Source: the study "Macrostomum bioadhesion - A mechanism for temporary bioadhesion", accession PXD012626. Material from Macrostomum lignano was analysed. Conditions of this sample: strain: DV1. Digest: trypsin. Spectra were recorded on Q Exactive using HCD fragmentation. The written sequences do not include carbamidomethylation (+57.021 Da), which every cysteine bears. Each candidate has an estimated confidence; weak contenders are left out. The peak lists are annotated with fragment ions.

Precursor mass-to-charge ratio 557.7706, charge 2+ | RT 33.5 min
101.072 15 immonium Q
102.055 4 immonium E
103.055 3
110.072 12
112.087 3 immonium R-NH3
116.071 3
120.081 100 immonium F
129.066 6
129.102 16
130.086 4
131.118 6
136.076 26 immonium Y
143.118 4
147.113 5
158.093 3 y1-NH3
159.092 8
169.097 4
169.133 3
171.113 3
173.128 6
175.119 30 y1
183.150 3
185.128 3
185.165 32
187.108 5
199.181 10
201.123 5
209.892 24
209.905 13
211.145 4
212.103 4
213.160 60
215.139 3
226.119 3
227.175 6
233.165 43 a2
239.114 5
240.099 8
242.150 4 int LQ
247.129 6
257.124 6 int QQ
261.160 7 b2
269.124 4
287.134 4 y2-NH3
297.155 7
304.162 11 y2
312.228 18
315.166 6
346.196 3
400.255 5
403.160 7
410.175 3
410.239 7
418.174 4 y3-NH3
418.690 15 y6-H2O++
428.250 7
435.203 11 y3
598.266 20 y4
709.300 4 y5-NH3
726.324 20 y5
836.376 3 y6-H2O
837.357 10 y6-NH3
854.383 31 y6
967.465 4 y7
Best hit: FLQQYMER
Confidence in the match: 99%
Mods: none; Theoretical neutral mass: 1113.5277 Da; Explained intensity: 53%; Protein: GST C-terminal domain-containing protein (A0A1I8G5H8); Location: 200-207; Measured neutral mass: 1113.527 Da